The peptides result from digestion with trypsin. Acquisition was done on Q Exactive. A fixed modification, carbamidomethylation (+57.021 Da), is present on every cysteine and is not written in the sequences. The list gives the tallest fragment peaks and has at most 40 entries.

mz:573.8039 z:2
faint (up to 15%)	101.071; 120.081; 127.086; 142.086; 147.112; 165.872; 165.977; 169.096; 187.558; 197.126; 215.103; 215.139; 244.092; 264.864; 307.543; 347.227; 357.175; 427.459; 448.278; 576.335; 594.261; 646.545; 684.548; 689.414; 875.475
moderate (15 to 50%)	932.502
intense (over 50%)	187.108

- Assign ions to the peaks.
  y(1) +K = 147.11 | y(3) +SI = 347.23 | y(4) +T = 448.28 | y(5) +Q = 576.34 | y(6) +L = 689.41 | y(8) +GE = 875.48 | y(9) +G = 932.50 | b(2) +DV = 215.10 | a(2) = 187.11 | int GGE = 244.09 | int GGEL = 357.18 | imm Q = 101.07

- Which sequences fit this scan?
  DVGGELQTSIK
Reliability: 99%